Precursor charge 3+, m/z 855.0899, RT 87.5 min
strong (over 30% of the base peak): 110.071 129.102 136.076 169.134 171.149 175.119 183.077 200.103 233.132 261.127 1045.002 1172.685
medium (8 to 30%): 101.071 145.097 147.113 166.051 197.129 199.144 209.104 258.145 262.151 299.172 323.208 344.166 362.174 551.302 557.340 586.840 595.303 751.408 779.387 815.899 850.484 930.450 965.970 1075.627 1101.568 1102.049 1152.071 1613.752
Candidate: M[Oxidation]ITLGTASAAPGEMDVGRLEVGESR
Posterior probability: 90%
PTMs: oxidation on M1 | Formula: C105H179N31O39S2 | Calculated mass: 2562.2418 Da | Observed mass: 2562.248 Da
Labelled peaks:
175.12,y1
197.13,b2-CH4SO
233.13,a2
261.13,b2
262.15,y2
344.17,b3-H2O
362.17,b3
551.30,y10 2+
815.90,y15 2+
930.45,y18 2+
965.97,y19 2+
1045.00,y21 2+
1152.07,y23 2+
1613.75,y15-NH3

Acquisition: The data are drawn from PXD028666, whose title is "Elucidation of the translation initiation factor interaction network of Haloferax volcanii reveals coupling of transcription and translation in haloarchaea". Organism(s): Haloferax volcanii. Conditions of this sample: material: cytoplasmic extract, nickel affinity eluate; extract: His6-tag co-affinity isolation, tryptic digest. The digestion used trypsin. The spectra come from LTQ Orbitrap Velos, and fragmentation was by HCD.